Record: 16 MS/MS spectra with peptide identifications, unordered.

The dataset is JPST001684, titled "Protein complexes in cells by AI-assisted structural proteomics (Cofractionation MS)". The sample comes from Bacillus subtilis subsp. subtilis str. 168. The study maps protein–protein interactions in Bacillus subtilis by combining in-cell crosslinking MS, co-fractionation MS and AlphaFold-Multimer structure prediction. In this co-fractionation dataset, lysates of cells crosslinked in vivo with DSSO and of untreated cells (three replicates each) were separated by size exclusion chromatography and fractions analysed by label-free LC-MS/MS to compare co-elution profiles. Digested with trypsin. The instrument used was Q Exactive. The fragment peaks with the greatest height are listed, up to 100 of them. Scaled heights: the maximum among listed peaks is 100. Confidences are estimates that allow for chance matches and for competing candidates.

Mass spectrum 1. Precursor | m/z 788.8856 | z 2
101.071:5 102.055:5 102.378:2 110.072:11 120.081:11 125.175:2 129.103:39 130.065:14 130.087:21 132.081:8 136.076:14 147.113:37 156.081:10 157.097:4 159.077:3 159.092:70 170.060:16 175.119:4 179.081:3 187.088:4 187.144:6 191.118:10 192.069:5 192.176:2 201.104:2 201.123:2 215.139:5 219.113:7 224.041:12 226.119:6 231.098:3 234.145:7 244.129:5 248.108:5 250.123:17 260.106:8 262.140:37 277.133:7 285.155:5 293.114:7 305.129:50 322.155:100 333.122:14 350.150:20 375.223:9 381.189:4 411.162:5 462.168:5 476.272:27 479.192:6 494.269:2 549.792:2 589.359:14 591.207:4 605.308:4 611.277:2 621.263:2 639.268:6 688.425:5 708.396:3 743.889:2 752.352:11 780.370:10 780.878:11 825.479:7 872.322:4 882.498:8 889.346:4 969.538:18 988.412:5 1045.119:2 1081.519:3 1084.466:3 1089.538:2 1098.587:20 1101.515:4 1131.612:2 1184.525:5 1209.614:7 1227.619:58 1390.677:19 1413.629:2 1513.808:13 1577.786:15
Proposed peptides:
#1 WYEESGHVITLDK, high, 99%
Explained peaks: 102.06 [imm(E)]; 110.07 [imm(H)]; 129.10 [y1-H2O]; 130.09 [y1-NH3]; 136.08 [imm(Y)]; 147.11 [y1]; 159.09 [imm(W)]; 187.14 [int IT-CO]; 215.14 [int IT]; 244.13 [y2-H2O]; 262.14 [y2]; 293.11 [int YE]; 322.16 [a2]; 350.15 [b2]; 375.22 [y3]; 381.19 [int SGHV]; 411.16 [int ESGH]; 476.27 [y4]; 479.19 [b3]; 549.79 [y10^2]; 589.36 [y5]; 605.31 [y11-H2O^2]; 688.43 [y6]; 780.37 [parent-NH3^2]; 780.88 [parent-NH3^2 M+1]; 825.48 [y7]; 882.50 [y8]; 889.35 [b7]; 969.54 [y9]; 988.41 [b8]; 1098.59 [y10]; 1184.53 [b10-H2O]; 1209.61 [y11-H2O]; 1227.62 [y11]; 1390.68 [y12]

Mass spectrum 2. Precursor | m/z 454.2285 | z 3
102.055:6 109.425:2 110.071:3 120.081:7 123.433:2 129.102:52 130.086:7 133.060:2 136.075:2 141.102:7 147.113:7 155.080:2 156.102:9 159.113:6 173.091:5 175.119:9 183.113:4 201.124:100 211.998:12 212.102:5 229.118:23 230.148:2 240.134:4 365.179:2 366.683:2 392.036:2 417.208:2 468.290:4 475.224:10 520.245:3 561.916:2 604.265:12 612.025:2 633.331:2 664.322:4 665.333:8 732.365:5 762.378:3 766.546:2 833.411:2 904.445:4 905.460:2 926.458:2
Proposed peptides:
#1 DIVEATKEGNER, high, 99%
Explained peaks: 102.06 [imm(E)]; 155.08 [int AT-H2O]; 173.09 [int AT]; 175.12 [y1]; 201.12 [a2]; 229.12 [b2]; 230.15 [int TK]; 366.68 [y6^2]; 417.21 [y7^2]; 475.22 [y4]; 604.27 [y5]; 732.37 [y6]; 833.41 [y7]; 904.45 [y8]

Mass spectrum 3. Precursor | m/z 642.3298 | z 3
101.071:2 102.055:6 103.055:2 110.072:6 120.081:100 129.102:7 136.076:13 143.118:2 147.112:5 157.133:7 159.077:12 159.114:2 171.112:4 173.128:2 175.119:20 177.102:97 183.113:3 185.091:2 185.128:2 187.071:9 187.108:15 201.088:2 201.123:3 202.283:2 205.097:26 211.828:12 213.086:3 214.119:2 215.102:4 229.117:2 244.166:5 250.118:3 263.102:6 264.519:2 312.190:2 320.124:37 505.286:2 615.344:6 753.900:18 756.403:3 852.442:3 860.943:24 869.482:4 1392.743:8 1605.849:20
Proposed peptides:
#1 GFDVNYETLIEEIARR, fairly high, 90%
Explained peaks: 102.06 [imm(E)]; 120.08 [imm(F)]; 136.08 [imm(Y)]; 157.13 [int IA-CO]; 175.12 [y1]; 177.10 [a2]; 185.13 [int IA]; 187.11 [int DV-CO]; 205.10 [b2]; 214.12 [int VN]; 215.10 [int DV]; 263.10 [int FD]; 320.12 [b3]; 615.34 [y10^2]; 753.90 [y12^2]; 756.40 [y6-NH3]; 852.44 [y14-NH3^2]; 860.94 [y14^2]; 869.48 [y7-NH3]; 1392.74 [y11]; 1605.85 [y13]

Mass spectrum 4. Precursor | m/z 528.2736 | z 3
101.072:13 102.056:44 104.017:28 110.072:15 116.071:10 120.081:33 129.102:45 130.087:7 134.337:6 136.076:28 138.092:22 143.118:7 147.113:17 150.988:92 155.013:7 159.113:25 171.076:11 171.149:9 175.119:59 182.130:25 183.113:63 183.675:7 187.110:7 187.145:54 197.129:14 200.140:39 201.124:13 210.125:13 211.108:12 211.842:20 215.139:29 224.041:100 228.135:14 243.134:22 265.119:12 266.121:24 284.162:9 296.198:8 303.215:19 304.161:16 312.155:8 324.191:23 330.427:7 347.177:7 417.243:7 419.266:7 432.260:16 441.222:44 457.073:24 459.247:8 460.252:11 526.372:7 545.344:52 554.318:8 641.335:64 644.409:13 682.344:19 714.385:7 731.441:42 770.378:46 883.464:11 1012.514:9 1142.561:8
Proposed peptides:
#1 QVTLEELESIHER, high, 99%
Explained peaks: 101.07 [a1]; 102.06 [imm(E)]; 110.07 [imm(H)]; 175.12 [y1]; 200.14 [a2]; 210.13 [b2-H2O]; 211.11 [b2-NH3]; 228.14 [b2]; 304.16 [y2]; 312.16 [b3-NH3]; 441.22 [y3]; 641.34 [y5]; 682.34 [b6-H2O]; 770.38 [y6]; 883.46 [y7]; 1012.51 [y8]

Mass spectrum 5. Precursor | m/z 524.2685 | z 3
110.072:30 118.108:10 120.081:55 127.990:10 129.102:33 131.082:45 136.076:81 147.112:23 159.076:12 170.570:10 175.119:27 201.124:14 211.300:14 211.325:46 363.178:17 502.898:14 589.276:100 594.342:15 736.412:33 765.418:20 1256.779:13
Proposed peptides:
#1 MLLHVAAVM(ox)PEGMR, fairly high, 90%
Explained peaks: 110.07 [imm(H)]; 175.12 [y1]; 363.18 [y3]; 589.28 [y5]; 594.34 [b5]; 736.41 [b7]

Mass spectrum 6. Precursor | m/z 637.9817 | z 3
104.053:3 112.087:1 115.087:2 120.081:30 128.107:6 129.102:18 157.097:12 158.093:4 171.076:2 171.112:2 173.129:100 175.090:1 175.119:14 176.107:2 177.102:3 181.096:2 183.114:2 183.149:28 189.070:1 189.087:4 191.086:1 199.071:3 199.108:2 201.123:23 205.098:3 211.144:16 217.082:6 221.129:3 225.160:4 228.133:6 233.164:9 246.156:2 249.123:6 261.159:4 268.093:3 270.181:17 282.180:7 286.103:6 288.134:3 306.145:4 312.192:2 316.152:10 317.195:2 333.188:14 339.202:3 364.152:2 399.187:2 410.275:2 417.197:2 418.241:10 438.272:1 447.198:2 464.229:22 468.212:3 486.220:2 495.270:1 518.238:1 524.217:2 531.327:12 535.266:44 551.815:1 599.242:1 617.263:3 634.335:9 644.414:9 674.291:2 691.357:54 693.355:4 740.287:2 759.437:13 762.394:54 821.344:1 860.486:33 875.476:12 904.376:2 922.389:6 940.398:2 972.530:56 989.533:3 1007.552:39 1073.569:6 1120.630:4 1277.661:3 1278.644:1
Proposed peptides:
#1 SIDTSMGFTPLAGVAMGTR, high, 99%
Explained peaks: 104.05 [imm(M)]; 112.09 [imm(R-NH3)]; 120.08 [imm(F)]; 129.10 [int GV-CO]; 157.10 [int GV]; 158.09 [y1-NH3]; 171.08 [int TS-H2O]; 171.11 [int VA]; 173.13 [a2]; 175.12 [y1]; 177.10 [int GF-CO]; 181.10 [int TP-H2O]; 183.11 [b2-H2O]; 183.15 [int PL-CO]; 189.07 [int MG]; 189.09 [int TS]; 199.07 [int DT-H2O]; 199.11 [int TP]; 201.12 [b2]; 205.10 [int GF]; 211.14 [int PL]; 217.08 [int DT]; 221.13 [int FT-CO]; 228.13 [int AGV]; 249.12 [int FT]; 282.18 [int PLA]; 288.13 [int GFT-H2O]; 306.15 [int GFT]; 312.19 [int TPL]; 316.15 [b3]; 333.19 [y3]; 339.20 [int PLAG]; 399.19 [b4-H2O]; 417.20 [b4]; 438.27 [int PLAGV]; 447.20 [y4-NH3]; 464.23 [y4]; 486.22 [b5-H2O]; 518.24 [y5-NH3]; 535.27 [y5]; 617.26 [b6-H2O]; 634.34 [y6]; 691.36 [y7]; 762.39 [y8]; 821.34 [b8-H2O]; 875.48 [y9]; 922.39 [b9-H2O]; 972.53 [y10]; 1073.57 [y11]; 1277.66 [y13]

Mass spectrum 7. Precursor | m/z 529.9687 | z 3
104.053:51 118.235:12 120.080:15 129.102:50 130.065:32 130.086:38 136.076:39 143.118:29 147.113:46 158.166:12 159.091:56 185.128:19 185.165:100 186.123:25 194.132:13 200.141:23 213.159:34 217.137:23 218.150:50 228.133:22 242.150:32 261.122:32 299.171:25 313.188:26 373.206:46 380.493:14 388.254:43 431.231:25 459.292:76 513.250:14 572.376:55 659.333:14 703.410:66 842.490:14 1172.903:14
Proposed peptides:
#1 VLTSWNALMIAGLAK, high, 99%
Explained peaks: 104.05 [imm(M)]; 129.10 [y1-H2O]; 130.09 [y1-NH3]; 147.11 [y1]; 159.09 [imm(W)]; 185.13 [int AL]; 185.17 [a2]; 200.14 [y2-H2O]; 213.16 [b2]; 218.15 [y2]; 242.15 [int IAG]; 299.17 [int NAL]; 313.19 [int AGLA]; 388.25 [y4]; 459.29 [y5]; 572.38 [y6]; 703.41 [y7]

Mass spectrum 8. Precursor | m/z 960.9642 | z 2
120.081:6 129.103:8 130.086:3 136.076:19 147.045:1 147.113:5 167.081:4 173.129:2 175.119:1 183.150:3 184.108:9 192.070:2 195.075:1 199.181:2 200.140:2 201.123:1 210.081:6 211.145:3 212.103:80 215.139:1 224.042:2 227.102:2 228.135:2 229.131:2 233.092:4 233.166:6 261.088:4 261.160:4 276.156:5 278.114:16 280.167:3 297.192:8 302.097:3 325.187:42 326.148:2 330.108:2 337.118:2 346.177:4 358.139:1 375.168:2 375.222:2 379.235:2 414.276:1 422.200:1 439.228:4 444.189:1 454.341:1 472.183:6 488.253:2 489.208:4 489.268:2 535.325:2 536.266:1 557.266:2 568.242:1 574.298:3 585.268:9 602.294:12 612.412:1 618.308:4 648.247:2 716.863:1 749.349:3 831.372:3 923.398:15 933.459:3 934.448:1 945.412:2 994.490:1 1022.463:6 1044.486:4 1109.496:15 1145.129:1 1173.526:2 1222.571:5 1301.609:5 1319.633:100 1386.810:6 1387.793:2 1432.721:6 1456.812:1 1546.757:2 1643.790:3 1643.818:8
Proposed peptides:
#1 YNPNLPLSVC[+71.0371]MENVEK, fairly high, 90%
Explained peaks: 129.10 [y1-H2O]; 130.09 [y1-NH3]; 136.08 [imm(Y)]; 147.11 [y1]; 173.13 [int LS-CO]; 183.15 [int LP-CO]; 184.11 [int NP-CO]; 200.14 [int NL-CO]; 201.12 [int LS]; 211.15 [int LP]; 212.10 [int NP]; 228.14 [int NL]; 261.09 [b2-NH3]; 276.16 [y2]; 278.11 [b2]; 325.19 [int PNL]; 326.15 [int NPN]; 358.14 [b3-NH3]; 375.17 [b3]; 375.22 [y3]; 439.23 [int NPNL]; 472.18 [b4-NH3]; 489.21 [b4]; 489.27 [y4]; 535.33 [int PNLPL]; 574.30 [a5]; 585.27 [b5-NH3]; 602.29 [b5]; 618.31 [y5]; 716.86 [y12^2]; 749.35 [y6]; 923.40 [y7]; 1022.46 [y8]; 1109.50 [y9]; 1222.57 [y10]; 1301.61 [y11-H2O]; 1319.63 [y11]; 1432.72 [y12]; 1546.76 [y13]; 1643.82 [y14]

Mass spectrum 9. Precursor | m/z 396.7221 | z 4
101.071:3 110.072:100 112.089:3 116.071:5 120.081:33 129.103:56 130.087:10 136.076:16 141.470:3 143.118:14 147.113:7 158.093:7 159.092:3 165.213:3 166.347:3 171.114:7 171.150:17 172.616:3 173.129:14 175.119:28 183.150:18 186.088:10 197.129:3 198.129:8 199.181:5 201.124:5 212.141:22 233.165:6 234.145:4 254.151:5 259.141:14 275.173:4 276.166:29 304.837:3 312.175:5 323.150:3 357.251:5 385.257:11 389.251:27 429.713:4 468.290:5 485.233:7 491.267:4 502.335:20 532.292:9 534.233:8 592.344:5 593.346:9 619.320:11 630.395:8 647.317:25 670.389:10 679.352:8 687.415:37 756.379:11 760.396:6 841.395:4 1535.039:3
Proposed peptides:
#1 IDDRFIHGQILTR, high, 99%
Explained peaks: 101.07 [imm(Q)]; 110.07 [imm(H)]; 120.08 [imm(F)]; 158.09 [y1-NH3]; 175.12 [y1]; 186.09 [int GQ]; 201.12 [a2]; 259.14 [y2-NH3]; 276.17 [y2]; 389.25 [y3]; 502.34 [y4]; 532.29 [int DRFI]; 534.23 [int DDRF]; 619.32 [a5]; 630.40 [y5]; 647.32 [b5]; 670.39 [y6-NH3]; 687.42 [y6]; 760.40 [b6]

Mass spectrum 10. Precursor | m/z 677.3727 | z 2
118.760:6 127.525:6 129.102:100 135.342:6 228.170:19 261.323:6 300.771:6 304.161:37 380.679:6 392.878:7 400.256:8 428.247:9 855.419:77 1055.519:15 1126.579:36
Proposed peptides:
#1 VKASIPELPDER, fairly high, 90%
Explained peaks: 228.17 [b2]; 304.16 [y2]; 400.26 [int KASI]; 855.42 [y7]; 1126.58 [y10]

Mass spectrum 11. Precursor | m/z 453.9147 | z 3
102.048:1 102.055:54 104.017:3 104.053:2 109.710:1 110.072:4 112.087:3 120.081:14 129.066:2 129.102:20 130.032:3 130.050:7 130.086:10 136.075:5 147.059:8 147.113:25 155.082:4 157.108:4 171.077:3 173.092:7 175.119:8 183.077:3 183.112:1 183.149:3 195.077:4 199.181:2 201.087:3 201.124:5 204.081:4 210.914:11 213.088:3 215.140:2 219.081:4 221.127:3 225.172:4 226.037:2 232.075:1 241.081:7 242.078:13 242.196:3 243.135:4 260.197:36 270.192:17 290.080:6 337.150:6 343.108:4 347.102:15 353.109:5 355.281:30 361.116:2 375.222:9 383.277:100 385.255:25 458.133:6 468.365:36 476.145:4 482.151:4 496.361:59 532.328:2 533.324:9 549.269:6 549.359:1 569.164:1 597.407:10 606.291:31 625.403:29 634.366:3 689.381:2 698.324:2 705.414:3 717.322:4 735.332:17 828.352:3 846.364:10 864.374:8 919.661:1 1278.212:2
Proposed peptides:
#1 RLLIEEGC[+71.0371]DIK, fairly high, 90%
Explained peaks: 102.06 [imm(E)]; 112.09 [imm(R-NH3)]; 129.10 [y1-H2O]; 130.09 [y1-NH3]; 147.11 [y1]; 204.08 [int GC[+71.0371]-CO]; 215.14 [int IE-CO]; 232.08 [int GC[+71.0371]]; 242.20 [a2]; 243.14 [int IE]; 260.20 [y2]; 270.19 [b2]; 290.08 [int C[+71.0371]D]; 343.11 [int EGC[+71.0371]-H2O]; 347.10 [int GC[+71.0371]D]; 355.28 [a3]; 361.12 [int EGC[+71.0371]]; 375.22 [y3]; 383.28 [b3]; 468.37 [a4]; 476.15 [int EGC[+71.0371]D]; 496.36 [b4]; 549.27 [y4]; 597.41 [a5]; 606.29 [y5]; 625.40 [b5]; 717.32 [y6-H2O]; 735.33 [y6]; 846.36 [y7-H2O]; 864.37 [y7]

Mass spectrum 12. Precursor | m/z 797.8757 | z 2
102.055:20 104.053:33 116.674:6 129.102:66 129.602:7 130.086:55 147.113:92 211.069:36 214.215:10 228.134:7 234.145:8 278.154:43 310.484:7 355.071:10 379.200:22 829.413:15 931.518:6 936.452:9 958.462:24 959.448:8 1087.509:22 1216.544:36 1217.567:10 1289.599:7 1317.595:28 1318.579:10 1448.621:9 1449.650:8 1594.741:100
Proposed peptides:
#1 (pyro)-QYDRLGLEEETMK, high, 99%
Explained peaks: 102.06 [imm(E)]; 104.05 [imm(M)]; 129.10 [y1-H2O]; 130.09 [y1-NH3]; 147.11 [y1]; 278.15 [y2]; 379.20 [y3]; 829.41 [b7]; 958.46 [b8]; 1087.51 [b9]; 1216.54 [b10]; 1289.60 [a11]; 1317.60 [b11]; 1448.62 [b12]; 1594.74 [parent]

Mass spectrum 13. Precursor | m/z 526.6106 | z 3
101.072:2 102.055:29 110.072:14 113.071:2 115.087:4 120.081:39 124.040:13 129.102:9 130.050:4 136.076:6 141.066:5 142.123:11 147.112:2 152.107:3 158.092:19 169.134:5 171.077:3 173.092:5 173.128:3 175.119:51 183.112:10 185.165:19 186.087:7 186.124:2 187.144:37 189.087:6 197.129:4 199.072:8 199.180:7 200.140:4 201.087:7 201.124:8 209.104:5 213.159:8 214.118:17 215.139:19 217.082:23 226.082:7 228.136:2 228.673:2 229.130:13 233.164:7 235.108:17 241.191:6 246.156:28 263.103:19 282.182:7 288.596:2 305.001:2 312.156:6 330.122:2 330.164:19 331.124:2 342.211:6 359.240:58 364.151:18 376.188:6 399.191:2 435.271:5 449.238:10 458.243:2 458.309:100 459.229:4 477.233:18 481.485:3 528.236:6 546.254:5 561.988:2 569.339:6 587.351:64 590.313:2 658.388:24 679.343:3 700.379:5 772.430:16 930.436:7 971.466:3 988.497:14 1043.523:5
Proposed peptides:
#1 ITDFLSENAEVIAR, high, 99%
Explained peaks: 102.06 [imm(E)]; 120.08 [imm(F)]; 158.09 [y1-NH3]; 173.09 [int AE-CO]; 173.13 [int LS-CO]; 175.12 [y1]; 183.11 [int LS-H2O]; 185.17 [int VI-CO]; 186.09 [int NA]; 187.14 [a2]; 189.09 [int TD-CO]; 197.13 [b2-H2O]; 199.07 [int TD-H2O]; 201.09 [int AE]; 201.12 [int LS]; 213.16 [int VI]; 215.14 [b2]; 217.08 [int TD]; 229.13 [y2-NH3]; 235.11 [int DF-CO]; 246.16 [y2]; 263.10 [int DF]; 312.16 [b3-H2O]; 330.16 [b3]; 331.12 [int SEN]; 342.21 [y3-NH3]; 359.24 [y3]; 364.15 [int TDF]; 376.19 [int DFL]; 449.24 [a4]; 458.31 [y4]; 477.23 [b4]; 569.34 [y5-H2O]; 587.35 [y5]; 590.31 [b5]; 658.39 [y6]; 772.43 [y7]; 988.50 [y9]

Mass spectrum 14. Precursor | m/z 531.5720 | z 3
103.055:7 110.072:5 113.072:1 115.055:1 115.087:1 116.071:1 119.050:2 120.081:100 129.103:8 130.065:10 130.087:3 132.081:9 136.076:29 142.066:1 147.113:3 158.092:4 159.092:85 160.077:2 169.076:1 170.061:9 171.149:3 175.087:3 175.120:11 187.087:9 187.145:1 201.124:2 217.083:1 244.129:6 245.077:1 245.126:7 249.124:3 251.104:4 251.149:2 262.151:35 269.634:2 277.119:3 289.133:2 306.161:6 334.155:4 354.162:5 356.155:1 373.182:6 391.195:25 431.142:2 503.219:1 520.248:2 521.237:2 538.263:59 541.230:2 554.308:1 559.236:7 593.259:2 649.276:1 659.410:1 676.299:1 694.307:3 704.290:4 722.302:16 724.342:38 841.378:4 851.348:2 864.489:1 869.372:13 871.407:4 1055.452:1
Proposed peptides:
#1 KDEEGYFWFESR, high, 99%
Explained peaks: 120.08 [imm(F)]; 136.08 [imm(Y)]; 158.09 [y1-NH3]; 159.09 [imm(W)]; 175.12 [y1]; 187.09 [b3^2]; 217.08 [int ES]; 244.13 [b2]; 245.08 [int DE]; 245.13 [y2-NH3]; 249.12 [int FE-CO]; 262.15 [y2]; 269.63 [y4^2]; 277.12 [int FE]; 306.16 [int FW-CO]; 334.16 [int FW]; 354.16 [y5-NH3^2]; 373.18 [y3-H2O]; 391.20 [y3]; 431.14 [int DEEG]; 520.25 [y4-H2O]; 521.24 [y4-NH3]; 538.26 [y4]; 541.23 [b5-H2O]; 559.24 [b5]; 694.31 [a6]; 704.29 [b6-H2O]; 722.30 [b6]; 724.34 [y5]; 841.38 [a7]; 851.35 [b7-H2O]; 869.37 [b7]; 871.41 [y6]; 1055.45 [b8]

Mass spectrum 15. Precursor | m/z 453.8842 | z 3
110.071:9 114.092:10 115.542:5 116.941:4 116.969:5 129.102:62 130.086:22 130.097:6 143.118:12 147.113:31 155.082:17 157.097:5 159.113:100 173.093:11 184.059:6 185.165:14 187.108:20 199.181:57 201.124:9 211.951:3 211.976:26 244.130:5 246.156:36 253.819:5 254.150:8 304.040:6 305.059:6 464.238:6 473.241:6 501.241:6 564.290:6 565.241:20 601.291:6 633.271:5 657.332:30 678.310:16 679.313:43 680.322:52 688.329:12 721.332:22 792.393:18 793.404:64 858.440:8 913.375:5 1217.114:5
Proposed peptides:
#1 EAVDSGLSHETSK, fairly high, 90%
Explained peaks: 110.07 [imm(H)]; 129.10 [y1-H2O]; 130.09 [y1-NH3]; 147.11 [y1]; 173.09 [a2]; 464.24 [y4]; 473.24 [y9^2]; 601.29 [y5]; 680.32 [parent^2]; 688.33 [y6]; 858.44 [y8]

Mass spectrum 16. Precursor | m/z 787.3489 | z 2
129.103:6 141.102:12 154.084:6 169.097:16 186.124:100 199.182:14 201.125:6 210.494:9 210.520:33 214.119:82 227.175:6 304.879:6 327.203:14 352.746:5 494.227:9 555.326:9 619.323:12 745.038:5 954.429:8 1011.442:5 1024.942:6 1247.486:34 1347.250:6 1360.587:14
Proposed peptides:
#1 NVISMYDQETDMK, fairly high, 90%
Explained peaks: 129.10 [y1-H2O]; 186.12 [a2]; 201.13 [int IS]; 214.12 [b2]; 327.20 [b3]; 494.23 [y4]; 1247.49 [y10]; 1360.59 [y11]